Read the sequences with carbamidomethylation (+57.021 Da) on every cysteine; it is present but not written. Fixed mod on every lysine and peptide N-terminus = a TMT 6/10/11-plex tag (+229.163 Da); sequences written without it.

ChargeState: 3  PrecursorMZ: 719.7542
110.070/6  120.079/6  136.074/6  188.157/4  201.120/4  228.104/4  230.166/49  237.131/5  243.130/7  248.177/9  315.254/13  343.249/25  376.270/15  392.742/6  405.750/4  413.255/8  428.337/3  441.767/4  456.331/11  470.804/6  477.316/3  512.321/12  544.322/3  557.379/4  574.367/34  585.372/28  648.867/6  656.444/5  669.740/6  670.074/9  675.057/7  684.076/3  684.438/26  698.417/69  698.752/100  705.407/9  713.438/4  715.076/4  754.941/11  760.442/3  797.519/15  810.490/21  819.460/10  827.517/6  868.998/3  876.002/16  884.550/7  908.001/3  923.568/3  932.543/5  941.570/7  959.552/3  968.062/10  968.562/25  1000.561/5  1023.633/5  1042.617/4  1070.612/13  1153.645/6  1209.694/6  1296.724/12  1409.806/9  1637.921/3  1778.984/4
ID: LLEVLSGEM(+15.99)LPRPTK (0.99)
PTMs: oxidation on M9
Error: -11.0 ppm
Bond coverage: 13 of 14
Neutral mass: 2156.241 Da
Fragment assignments:
230.166  intact tag
315.254  a1
343.249  b1
376.270  y1
405.750  y5-NH3++
428.337  a2
456.331  b2
470.804  y6++
477.316  y2
512.321  y7-CH4SO++
544.322  y7++
557.379  a3
574.367  y3
585.372  b3
656.444  a4
684.438  b4
698.417  parent-CH4SO+++
698.752  parent-CH4SO+++ isotope
713.438  y4-NH3
797.519  b5
810.490  y5-NH3
827.517  y5
876.002  y14-CH4SO++
884.550  b6
908.001  y14++
923.568  b7-H2O
941.570  b7
1023.633  y7-CH4SO
1042.617  a8
1070.612  b8
1153.645  b9-CH4SO
1209.694  y9-CH4SO
1296.724  y10-CH4SO
1409.806  y11-CH4SO
1637.921  y13-CH4SO

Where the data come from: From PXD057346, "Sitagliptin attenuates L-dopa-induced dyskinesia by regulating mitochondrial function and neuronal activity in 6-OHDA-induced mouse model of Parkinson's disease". Species sampled: Mus musculus. Conditions of this sample: run type: fraction series; material: striatum; mixed conditions: vehicle + L-dopa and sitagliptin + L-dopa; fraction: fraction 07. Protein digestion was performed with trypsin. Measured on Orbitrap Exploris 240 (HCD).